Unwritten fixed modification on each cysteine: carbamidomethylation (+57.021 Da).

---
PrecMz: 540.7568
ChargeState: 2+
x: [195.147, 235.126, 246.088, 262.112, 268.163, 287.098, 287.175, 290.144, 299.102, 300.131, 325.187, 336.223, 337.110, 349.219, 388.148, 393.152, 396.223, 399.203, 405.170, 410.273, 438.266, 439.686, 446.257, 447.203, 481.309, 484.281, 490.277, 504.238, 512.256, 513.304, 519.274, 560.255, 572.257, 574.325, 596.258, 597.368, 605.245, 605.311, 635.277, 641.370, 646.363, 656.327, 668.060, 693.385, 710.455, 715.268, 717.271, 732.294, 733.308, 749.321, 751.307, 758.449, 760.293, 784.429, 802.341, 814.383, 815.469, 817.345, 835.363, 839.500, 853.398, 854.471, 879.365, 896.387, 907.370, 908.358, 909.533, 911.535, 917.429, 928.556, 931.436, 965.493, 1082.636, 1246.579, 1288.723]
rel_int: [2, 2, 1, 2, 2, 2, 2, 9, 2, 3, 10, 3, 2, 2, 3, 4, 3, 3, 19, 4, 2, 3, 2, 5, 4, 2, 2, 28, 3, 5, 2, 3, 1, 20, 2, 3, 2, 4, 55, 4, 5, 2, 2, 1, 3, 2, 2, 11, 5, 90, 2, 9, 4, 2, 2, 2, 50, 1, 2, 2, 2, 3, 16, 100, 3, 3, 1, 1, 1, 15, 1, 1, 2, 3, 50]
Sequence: ALFNMVDDR
Posterior probability: 99%
Modified residues: none
Formula: C46H73N13O15S
Calculated monoisotopic mass: 1079.5070 Da
Mass error: -7.3 ppm
Explained intensity: 53%
Bond coverage: 6 of 8
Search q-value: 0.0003
Protein match: Cytosolic 5'-nucleotidase 1B (Nt5c1b, Q91YE9)
Protein positions: 277-285
Stretches of unproven order: A1-L2, D8-R9
Fragment ions:
y2+	290.144
y3+	405.170
y4+	504.238
y5+	635.277
y6+	749.321
y7+	896.387
y3-NH3+	388.148
y6-NH3+	732.294
y7-NH3+	879.365
b5-NH3+	560.255
internal-NM	246.088

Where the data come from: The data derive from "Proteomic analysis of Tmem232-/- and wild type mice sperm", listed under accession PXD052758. Sample organism: Mus musculus. Conditions of this sample: material: sperm from caudal epididymis; time: 8 weeks old; multiplexed genotypes: Tmem232 knockout and wild type. Proteins were proteolysed with trypsin. The peptides were measured on timsTOF Pro. Note that fragments of known charge are reported as if singly charged.